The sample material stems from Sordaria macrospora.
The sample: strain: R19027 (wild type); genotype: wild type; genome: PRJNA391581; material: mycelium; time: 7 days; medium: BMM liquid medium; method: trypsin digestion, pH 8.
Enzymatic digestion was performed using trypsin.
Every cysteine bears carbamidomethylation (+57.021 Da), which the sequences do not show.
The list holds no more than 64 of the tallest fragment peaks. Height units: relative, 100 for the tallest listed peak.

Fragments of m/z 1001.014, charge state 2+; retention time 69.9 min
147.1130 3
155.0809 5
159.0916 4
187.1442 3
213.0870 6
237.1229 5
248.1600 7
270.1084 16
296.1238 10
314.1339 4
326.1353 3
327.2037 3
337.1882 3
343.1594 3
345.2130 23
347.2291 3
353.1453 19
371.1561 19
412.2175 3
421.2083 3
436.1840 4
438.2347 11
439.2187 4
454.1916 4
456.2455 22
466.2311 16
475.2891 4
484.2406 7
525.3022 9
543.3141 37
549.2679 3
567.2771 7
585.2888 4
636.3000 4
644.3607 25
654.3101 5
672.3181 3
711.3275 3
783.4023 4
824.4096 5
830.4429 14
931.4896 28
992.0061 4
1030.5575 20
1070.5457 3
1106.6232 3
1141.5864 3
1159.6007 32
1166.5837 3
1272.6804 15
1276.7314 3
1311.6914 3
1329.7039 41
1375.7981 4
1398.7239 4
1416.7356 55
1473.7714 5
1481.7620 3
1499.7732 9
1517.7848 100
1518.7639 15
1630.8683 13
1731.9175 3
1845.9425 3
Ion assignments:
147.1130	y(1) +K
248.1600	y(2) +T
345.2130	y(3) +P
543.3141	y(5) +PT
644.3607	y(6) +T
830.4429	y(7) +W
931.4896	y(8) +T
1030.5575	y(9) +V
1159.6007	y(10) +E
1272.6804	y(11) +L
1329.7039	y(12) +G
1416.7356	y(13) +S
1517.7848	y(14) +T
1630.8683	y(15) +I
1731.9175	y(16) +T
155.0809	b(2) +GP
270.1084	b(3) +D
371.1561	b(4) +T
484.2406	b(5) +I
585.2888	b(6) +T
672.3181	b(7) +S
1070.5457	b(11)
327.2037	y(3)-H2O
525.3022	y(5)-H2O
1141.5864	y(10)-H2O
1311.6914	y(12)-H2O
1398.7239	y(13)-H2O
1499.7732	y(14)-H2O
353.1453	b(4)-H2O
466.2311	b(5)-H2O
567.2771	b(6)-H2O
654.3101	b(7)-H2O
711.3275	b(8)-H2O
824.4096	b(9)-H2O
343.1594	a(4)
456.2455	a(5)
992.0061	prec-H2O^2
213.0870	int(PD)
296.1238	int(PDT-H2O)
314.1339	int(PDT)
159.0916	imm(W)
Possible identities:
1) GPDTITSGLEVTWTPTPTK, probability 99%
Modifications: none
Share of listed intensity explained: 86%
Cleavages seen: 16 of 18
Protein match: Catalase-peroxidase (katG, A0A8S8ZXI8)
Location: 281-299
Measured neutral mass: 2000.013 Da
Residues whose order the peaks leave open: G1-P2, P15-T16